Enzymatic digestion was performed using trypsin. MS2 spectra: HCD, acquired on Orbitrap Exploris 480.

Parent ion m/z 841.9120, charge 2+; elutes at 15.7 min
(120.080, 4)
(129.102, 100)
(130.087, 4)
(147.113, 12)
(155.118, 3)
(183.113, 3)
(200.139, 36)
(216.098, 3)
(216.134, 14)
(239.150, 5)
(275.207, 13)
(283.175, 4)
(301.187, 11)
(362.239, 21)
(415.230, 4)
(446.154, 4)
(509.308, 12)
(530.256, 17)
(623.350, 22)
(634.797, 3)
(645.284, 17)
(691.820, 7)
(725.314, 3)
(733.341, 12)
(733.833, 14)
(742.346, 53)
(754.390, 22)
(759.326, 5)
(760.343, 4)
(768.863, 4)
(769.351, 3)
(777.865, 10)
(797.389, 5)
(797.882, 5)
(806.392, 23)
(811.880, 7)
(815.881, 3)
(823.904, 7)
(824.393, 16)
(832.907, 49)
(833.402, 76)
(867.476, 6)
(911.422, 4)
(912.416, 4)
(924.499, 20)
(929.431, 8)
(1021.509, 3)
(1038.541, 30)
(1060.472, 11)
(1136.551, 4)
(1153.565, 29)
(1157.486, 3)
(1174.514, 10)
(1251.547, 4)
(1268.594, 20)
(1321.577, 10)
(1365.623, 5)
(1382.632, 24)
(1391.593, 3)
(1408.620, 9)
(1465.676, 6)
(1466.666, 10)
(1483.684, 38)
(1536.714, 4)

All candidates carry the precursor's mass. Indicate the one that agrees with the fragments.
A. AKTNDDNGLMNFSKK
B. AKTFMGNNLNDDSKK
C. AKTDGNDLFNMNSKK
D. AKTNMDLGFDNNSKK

A, which is AKTNDDNGLMNFSKK.

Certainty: 99%
Peak identities:
- y1-H2O, 129.102
- prec-NH3^2+, 833.402
- y13^2+, 742.346
- prec-H2O^2+, 832.907
- y13, 1483.684
- b2, 200.139
- y9, 1038.541
- y10, 1153.565
- y12, 1382.632
- y14^2+, 806.392
- y6, 754.390
- y5, 623.350
- y3, 362.239
- y8, 924.499
- y11, 1268.594
- b6, 645.284
- b5, 530.256
- internal-SK, 216.134
- y13-NH3^2+, 733.833
- y2, 275.207
- y4, 509.308
- y13-H2O^2+, 733.341
- y1, 147.113
- b3, 301.187
- b10, 1060.472
- b12, 1321.577
- b11, 1174.514
- y13-NH3, 1466.666
- b13, 1408.620
- b9, 929.431
- y12^2+, 691.820
- y7, 867.476
- y13-H2O, 1465.676
- y14-NH3^2+, 797.882
- b7, 759.326
- y14-H2O^2+, 797.389
- y1-NH3, 130.087
- immonium F, 120.080
- b14-NH3^2+, 760.343
- internal-TNDD, 446.154
- b3-H2O, 283.175
- b14^2+, 768.863
- b4, 415.230
- b14, 1536.714
- b9-H2O, 911.422
- b13-NH3, 1391.593
- y9-NH3, 1021.509
- y11^2+, 634.797
- b2-NH3, 183.113
- internal-TN, 216.098
- b11-NH3, 1157.486